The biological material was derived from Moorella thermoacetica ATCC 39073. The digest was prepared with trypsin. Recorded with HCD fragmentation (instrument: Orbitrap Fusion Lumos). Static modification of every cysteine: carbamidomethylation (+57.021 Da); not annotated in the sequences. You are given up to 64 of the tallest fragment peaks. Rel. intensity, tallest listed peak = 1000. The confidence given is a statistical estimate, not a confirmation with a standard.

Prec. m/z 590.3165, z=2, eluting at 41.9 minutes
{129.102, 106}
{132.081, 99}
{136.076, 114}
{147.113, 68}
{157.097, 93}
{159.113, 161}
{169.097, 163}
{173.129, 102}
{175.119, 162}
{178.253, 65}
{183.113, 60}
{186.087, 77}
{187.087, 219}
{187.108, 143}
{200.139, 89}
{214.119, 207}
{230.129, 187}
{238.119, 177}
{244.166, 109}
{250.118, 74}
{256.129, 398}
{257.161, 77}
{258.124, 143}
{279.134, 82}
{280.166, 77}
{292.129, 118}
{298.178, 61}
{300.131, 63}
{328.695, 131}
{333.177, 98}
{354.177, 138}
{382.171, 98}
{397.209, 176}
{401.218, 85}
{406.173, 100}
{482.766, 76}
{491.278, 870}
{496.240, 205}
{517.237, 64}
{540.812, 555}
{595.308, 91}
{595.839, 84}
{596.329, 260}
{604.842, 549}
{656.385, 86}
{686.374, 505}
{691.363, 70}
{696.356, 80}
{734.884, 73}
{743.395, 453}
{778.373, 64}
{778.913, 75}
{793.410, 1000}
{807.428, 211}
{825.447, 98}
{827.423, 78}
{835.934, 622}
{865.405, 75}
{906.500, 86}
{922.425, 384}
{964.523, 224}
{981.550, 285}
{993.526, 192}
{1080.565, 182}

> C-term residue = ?
K (lysine).

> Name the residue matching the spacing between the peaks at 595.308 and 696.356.
Delta = 101.048; match: threonine (T) (residue mass 101.048).

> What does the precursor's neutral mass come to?
Evaluating 2 × (m/z − 1.00728) gives 1178.618 Da.

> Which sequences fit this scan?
{"VSSLPTVYGEK": "firm"}

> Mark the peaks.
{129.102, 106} [y1-H2O]
{132.081, 99} [n/a]
{136.076, 114} [Imm-Y]
{147.113, 68} [y1]
{157.097, 93} [n/a]
{159.113, 161} [a2]
{169.097, 163} [b2-H2O]
{173.129, 102} [n/a]
{175.119, 162} [n/a]
{178.253, 65} [n/a]
{183.113, 60} [n/a]
{186.087, 77} [n/a]
{187.087, 219} [n/a]
{187.108, 143} [b2]
{200.139, 89} [n/a]
{214.119, 207} [n/a]
{230.129, 187} [n/a]
{238.119, 177} [n/a]
{244.166, 109} [n/a]
{250.118, 74} [n/a]
{256.129, 398} [b3-H2O]
{257.161, 77} [n/a]
{258.124, 143} [n/a]
{279.134, 82} [n/a]
{280.166, 77} [int. SLP-H2O]
{292.129, 118} [n/a]
{298.178, 61} [int. SLP]
{300.131, 63} [n/a]
{328.695, 131} [n/a]
{333.177, 98} [y3]
{354.177, 138} [n/a]
{382.171, 98} [n/a]
{397.209, 176} [y7++]
{401.218, 85} [n/a]
{406.173, 100} [n/a]
{482.766, 76} [n/a]
{491.278, 870} [n/a]
{496.240, 205} [y4]
{517.237, 64} [n/a]
{540.812, 555} [n/a]
{595.308, 91} [y5]
{595.839, 84} [n/a]
{596.329, 260} [n/a]
{604.842, 549} [n/a]
{656.385, 86} [n/a]
{686.374, 505} [n/a]
{691.363, 70} [n/a]
{696.356, 80} [y6]
{734.884, 73} [n/a]
{743.395, 453} [n/a]
{778.373, 64} [n/a]
{778.913, 75} [n/a]
{793.410, 1000} [y7]
{807.428, 211} [n/a]
{825.447, 98} [n/a]
{827.423, 78} [n/a]
{835.934, 622} [n/a]
{865.405, 75} [n/a]
{906.500, 86} [y8]
{922.425, 384} [n/a]
{964.523, 224} [n/a]
{981.550, 285} [n/a]
{993.526, 192} [y9]
{1080.565, 182} [y10]
Likely co-fragmented peptide: VGGANYQVPVEVRPER [z=3] - b2 157.097, y1 175.119, b3 214.119, y3 401.218, y5 656.385, y8 981.550